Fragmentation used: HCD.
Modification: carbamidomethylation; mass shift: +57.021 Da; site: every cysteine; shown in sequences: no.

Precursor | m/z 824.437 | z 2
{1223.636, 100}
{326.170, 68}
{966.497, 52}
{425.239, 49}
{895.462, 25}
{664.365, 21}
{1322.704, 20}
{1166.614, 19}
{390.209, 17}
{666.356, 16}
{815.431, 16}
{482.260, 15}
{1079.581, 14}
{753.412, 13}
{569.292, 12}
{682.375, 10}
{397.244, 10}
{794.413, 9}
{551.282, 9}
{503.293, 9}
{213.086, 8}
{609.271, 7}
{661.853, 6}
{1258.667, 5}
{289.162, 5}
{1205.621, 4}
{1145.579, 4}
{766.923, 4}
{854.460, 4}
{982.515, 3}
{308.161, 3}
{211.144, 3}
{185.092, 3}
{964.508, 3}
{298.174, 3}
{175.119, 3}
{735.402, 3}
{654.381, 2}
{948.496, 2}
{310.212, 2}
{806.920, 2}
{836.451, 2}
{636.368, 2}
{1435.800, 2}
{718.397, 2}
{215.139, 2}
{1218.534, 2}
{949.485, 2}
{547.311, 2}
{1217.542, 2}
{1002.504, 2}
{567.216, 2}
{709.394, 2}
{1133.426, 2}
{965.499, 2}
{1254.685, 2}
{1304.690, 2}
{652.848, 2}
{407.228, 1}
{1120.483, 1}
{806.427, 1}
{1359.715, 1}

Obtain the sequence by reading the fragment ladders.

For precursor m/z 824.437 and charge 2+: neutral mass 1646.859 Da.

y ions read from the C-terminal end; the starting point is water plus a proton (19.018):
y1 175.119: +156.101 = R
y2 289.162: +114.043 = N
y3 390.209: +101.047 = T
y4 503.293: +113.084 = L/I
y5 666.356: +163.063 = Y
y6 794.413: +128.057 = Q
y7 895.462: +101.049 = T
y8 966.497: +71.035 = A
y9 1079.581: +113.084 = L/I
y10 1166.614: +87.033 = S
y11 1223.636: +57.022 = G
y12 1322.704: +99.068 = V
Last y -> MH+ (whole peptide): 325.16 = residues left unassigned

From the N-terminus, the b series, with one proton (1.007) as its origin:
b2 213.086: +212.079 = a gap, perhaps D + P
b3 326.170: +113.084 = L/I
b4 425.239: +99.069 = V
b5 482.260: +57.021 = G
b6 569.292: +87.032 = S
b7 682.375: +113.083 = L/I
b8 753.412: +71.037 = A
b9 854.460: +101.048 = T
b10 982.515: +128.055 = Q
b11 1145.579: +163.064 = Y
b12 1258.667: +113.088 = L/I
b13 1359.715: +101.048 = T
Difference between MH+ less water and the last b ion: 270.14 = a gap, perhaps N + R

These steps get as far as <gap 212.079>LVGSLATQYLTNR, leaving the gaps open. L stands for leucine or isoleucine, which have the same mass.

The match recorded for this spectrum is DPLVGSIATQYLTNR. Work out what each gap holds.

DP weighs 212.080, for the gap of 212.079.
Total: 1646.863 Da calculated, 1646.859 Da from the precursor.

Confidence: firm
Annotated peaks: 175.119 y1; 185.092 a2; 211.144 int PL; 213.086 b2; 215.139 int LT; 289.162 y2; 298.174 a3; 308.161 b3-18; 310.212 int PLV; 326.170 b3; 390.209 y3; 397.244 a4; 407.228 b4-18; 425.239 b4; 482.260 b5; 503.293 y4; 551.282 b6-18; 569.292 b6; 652.848 y12-18^2; 654.381 a7; 661.853 y12^2; 664.365 b7-18; 666.356 y5; 682.375 b7; 709.394 y13-18^2; 718.397 y13^2; 735.402 b8-18; 753.412 b8; 766.923 y14^2; 794.413 y6; 815.431 parent-18^2; 836.451 b9-18; 854.460 b9; 895.462 y7; 948.496 y8-18; 964.508 b10-18; 965.499 b10-17; 966.497 y8; 982.515 b10; 1079.581 y9; 1145.579 b11; 1166.614 y10; 1205.621 y11-18; 1223.636 y11; 1258.667 b12; 1304.690 y12-18; 1322.704 y12; 1359.715 b13